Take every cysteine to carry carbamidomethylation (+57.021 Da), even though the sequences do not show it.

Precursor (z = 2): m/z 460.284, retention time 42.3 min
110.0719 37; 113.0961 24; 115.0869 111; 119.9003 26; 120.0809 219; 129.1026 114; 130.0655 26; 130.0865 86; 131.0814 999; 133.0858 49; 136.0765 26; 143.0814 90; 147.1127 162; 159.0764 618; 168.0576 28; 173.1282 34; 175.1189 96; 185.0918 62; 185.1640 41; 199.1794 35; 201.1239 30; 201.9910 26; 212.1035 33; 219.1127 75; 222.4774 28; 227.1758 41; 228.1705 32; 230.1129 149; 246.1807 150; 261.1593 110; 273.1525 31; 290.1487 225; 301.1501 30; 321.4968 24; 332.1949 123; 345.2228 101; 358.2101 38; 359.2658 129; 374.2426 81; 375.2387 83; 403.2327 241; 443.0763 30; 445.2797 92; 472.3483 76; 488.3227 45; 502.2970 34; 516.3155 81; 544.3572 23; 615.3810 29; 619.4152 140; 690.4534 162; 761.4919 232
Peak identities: {"147.1127": "y1+", "246.1807": "y2+", "359.2658": "y3+", "472.3483": "y4+", "619.4152": "y5+", "690.4534": "y6+", "761.4919": "y7+", "159.0764": "b2+", "230.1129": "b3+", "301.1501": "b4+", "129.1026": "y1-H2O+", "130.0865": "y1-NH3+", "228.1705": "y2-H2O+", "212.1035": "b3-H2O+", "131.0814": "a2+", "115.0869": "int AA-CO", "143.0814": "int AA", "199.1794": "int LL-CO", "219.1127": "int AF", "227.1758": "int LL", "261.1593": "int FL", "290.1487": "int AAF", "332.1949": "int AFL", "374.2426": "int FLL", "403.2327": "int AAFL", "445.2797": "int AFLL", "120.0809": "Imm-F"}
Leading candidate: SAAAFLLVK [99%]
Monoisotopic mass: 918.5539 Da
Share of listed intensity explained: 81%
Cleavages seen: 7 of 8
Precursor neutral mass: 918.553 Da

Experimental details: Digestion protease: trypsin. The measurements used Q Exactive as the mass spectrometer and HCD for fragmentation.